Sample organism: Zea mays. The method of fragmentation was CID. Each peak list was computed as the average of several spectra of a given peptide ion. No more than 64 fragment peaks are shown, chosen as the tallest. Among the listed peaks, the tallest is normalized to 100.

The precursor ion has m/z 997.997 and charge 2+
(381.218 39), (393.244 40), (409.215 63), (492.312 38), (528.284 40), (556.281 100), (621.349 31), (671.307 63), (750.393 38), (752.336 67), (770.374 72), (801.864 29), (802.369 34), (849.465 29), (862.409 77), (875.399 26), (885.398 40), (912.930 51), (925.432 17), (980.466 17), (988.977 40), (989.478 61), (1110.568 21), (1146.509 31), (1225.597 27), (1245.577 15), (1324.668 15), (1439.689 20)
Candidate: GLTHFDVDNFVEEVFVK
ID confidence: 0.99
Lower-ranked matches: none found
Mods: none; Formula: C93H135N21O28; Monoisotopic mass: 1993.9785 Da; Share of listed intensity explained: 97%; Residues whose order the peaks leave open: G1-L2, N9-F10, V16-K17
Annotation: [(393.24, "y3"), (492.31, "y4"), (621.35, "y5"), (750.39, "y6"), (849.47, "y7"), (1110.57, "y9"), (1225.60, "y10"), (1324.67, "y11"), (1439.69, "y12"), (862.41, "y14++"), (912.93, "y15++"), (409.22, "b4"), (556.28, "b5"), (671.31, "b6"), (770.37, "b7"), (885.40, "b8"), (1146.51, "b10"), (1245.58, "b11"), (752.34, "b13++"), (801.86, "b14++"), (875.40, "b15++"), (381.22, "a4"), (528.28, "a5"), (988.98, "precursor-H2O++"), (989.48, "precursor-NH3++"), (802.37, "b14++ isotope")]